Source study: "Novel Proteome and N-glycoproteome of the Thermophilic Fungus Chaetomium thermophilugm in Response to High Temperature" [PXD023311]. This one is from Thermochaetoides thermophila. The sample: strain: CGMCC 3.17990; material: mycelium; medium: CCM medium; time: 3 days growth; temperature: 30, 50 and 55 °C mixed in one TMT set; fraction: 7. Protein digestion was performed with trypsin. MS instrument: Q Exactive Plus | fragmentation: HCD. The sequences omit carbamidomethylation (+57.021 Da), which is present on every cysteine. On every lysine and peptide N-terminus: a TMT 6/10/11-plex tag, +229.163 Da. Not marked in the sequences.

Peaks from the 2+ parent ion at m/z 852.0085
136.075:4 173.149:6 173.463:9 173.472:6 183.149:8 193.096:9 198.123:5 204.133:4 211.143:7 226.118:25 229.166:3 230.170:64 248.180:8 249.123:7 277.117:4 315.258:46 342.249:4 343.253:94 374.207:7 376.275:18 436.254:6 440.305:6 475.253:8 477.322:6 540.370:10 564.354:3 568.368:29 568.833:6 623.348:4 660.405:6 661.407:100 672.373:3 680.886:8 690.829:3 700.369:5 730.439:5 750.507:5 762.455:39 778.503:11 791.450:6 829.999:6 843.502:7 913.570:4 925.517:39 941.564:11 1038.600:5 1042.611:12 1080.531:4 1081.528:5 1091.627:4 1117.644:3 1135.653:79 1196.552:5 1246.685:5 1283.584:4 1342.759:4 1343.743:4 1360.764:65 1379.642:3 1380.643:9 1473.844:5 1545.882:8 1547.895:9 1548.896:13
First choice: LPQPIYTPSTK
Probability correct: 0.99
Formula: C74[13C]8H133N15[15N]2O21 | Mass error: -2.7 ppm | Backbone bonds with an ion: 10 of 10 | From protein: Phosphoribosylaminoimidazole-succinocarboxamide synthase (CTHT_0064510, G0SEP7) | Residues: 143-153
Matched peaks: 136.075 = imm(Y); 183.149 = PI-CO internal; 198.123 = PQ-CO internal; 211.143 = PI internal; 226.118 = PQ internal; 230.170 = whole tag; 315.258 = a(1); 343.253 = b(1); 374.207 = PIY internal; 376.275 = y(1); 436.254 = PQPI internal; 440.305 = b(2); 475.253 = PIYT internal; 477.322 = y(2); 540.370 = a(3); 564.354 = y(3); 568.368 = b(3); 623.348 = y(9)-H2O²⁺; 661.407 = y(4); 672.373 = y(10)-NH3²⁺; 680.886 = y(10)²⁺; 700.369 = PQPIYT internal; 750.507 = a(5); 762.455 = y(5); 778.503 = b(5); 843.502 = prec-NH3²⁺; 913.570 = a(6); 925.517 = y(6); 941.564 = b(6); 1038.600 = y(7); 1042.611 = b(7); 1117.644 = y(8)-H2O; 1135.653 = y(8); 1246.685 = y(9)-NH3; 1342.759 = y(10)-H2O; 1343.743 = y(10)-NH3; 1360.764 = y(10)